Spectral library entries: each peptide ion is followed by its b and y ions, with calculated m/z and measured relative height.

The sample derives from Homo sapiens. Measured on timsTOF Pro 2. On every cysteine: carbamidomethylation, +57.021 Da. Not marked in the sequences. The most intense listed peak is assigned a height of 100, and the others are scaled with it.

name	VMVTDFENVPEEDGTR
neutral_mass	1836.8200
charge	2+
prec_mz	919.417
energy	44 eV
# Product m/z|RelativeIntensity|ion
803.353|100.0|y7
330.185|81.6|b3
1145.507|44.0|y10
577.258|41.9|y5
448.215|39.4|y4
546.259|38.3|b5
693.328|34.7|b6
936.413|34.3|b8
1292.575|33.2|y11
706.300|32.5|y6
902.421|31.8|y8
1508.650|28.9|y13
1016.464|23.8|y9
231.116|23.1|b2
1035.482|19.9|b9
1407.602|3.3|y12
$$$$

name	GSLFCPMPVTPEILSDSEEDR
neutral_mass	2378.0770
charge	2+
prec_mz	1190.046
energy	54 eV
# Product m/z|RelativeIntensity|ion
635.263|100.0|y5
989.458|74.3|b9
565.244|61.7|b5
837.322|58.3|y7
1090.506|52.0|b10
793.337|51.4|b7
890.390|50.9|b8
1289.586|32.0|y11
950.406|23.4|y8
$$$$

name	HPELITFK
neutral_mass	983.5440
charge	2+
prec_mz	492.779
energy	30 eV
# Product m/z|RelativeIntensity|ion
508.313|100.0|y4
590.330|74.2|b5
750.440|68.6|y6
294.181|67.3|y2
847.492|55.3|y7
621.397|52.8|y5
395.229|50.9|y3
477.246|43.4|b4
691.377|43.4|b6
$$$$

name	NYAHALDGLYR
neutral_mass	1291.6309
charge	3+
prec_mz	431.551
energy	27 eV
# Product m/z|RelativeIntensity|ion
807.436|100.0|y7
338.182|89.3|y2
451.266|88.0|y3
508.270|87.4|y9 2+
508.288|87.4|y4
349.151|82.4|b3
623.315|81.2|y5
486.210|76.1|b4
736.399|63.5|y6
944.495|63.5|y8
557.247|56.0|b5
472.751|54.1|y8 2+
$$$$

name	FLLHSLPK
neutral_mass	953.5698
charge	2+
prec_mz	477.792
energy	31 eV
# Product m/z|RelativeIntensity|ion
694.425|100.0|y6
357.250|95.7|y3
808.472|94.6|b7
444.282|93.6|y4
581.341|40.9|y5
711.419|25.8|b6
$$$$